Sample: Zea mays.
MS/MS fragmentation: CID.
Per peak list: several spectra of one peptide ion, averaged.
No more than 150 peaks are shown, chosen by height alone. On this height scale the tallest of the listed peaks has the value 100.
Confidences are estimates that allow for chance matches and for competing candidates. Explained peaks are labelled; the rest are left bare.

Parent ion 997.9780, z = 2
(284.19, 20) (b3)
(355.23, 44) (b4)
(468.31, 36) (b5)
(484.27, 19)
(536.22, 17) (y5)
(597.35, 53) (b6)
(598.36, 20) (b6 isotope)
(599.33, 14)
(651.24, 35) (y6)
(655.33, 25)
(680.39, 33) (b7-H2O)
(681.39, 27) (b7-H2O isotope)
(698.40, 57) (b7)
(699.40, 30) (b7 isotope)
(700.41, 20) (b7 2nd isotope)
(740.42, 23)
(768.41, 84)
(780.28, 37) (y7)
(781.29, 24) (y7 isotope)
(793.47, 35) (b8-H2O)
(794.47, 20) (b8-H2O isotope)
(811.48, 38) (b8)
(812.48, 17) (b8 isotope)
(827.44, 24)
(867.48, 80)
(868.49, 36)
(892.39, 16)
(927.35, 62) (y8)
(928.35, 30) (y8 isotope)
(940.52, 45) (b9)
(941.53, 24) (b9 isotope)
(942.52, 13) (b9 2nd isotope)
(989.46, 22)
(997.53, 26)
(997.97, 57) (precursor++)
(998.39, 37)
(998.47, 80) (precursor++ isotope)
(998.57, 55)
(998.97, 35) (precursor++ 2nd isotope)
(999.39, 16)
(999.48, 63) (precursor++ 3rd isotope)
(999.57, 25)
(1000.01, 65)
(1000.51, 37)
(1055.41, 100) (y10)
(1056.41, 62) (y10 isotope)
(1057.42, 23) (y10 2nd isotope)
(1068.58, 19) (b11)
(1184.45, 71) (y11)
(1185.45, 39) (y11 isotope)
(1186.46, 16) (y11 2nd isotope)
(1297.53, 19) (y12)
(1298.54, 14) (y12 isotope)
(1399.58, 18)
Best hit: IVAALETLEGAFEDC[Carbamidomethyl]SGGR
Match probability: 99%
Theoretical neutral mass: 1993.9415 Da | Share of listed intensity explained: 68% | Bonds covered: 11 of 18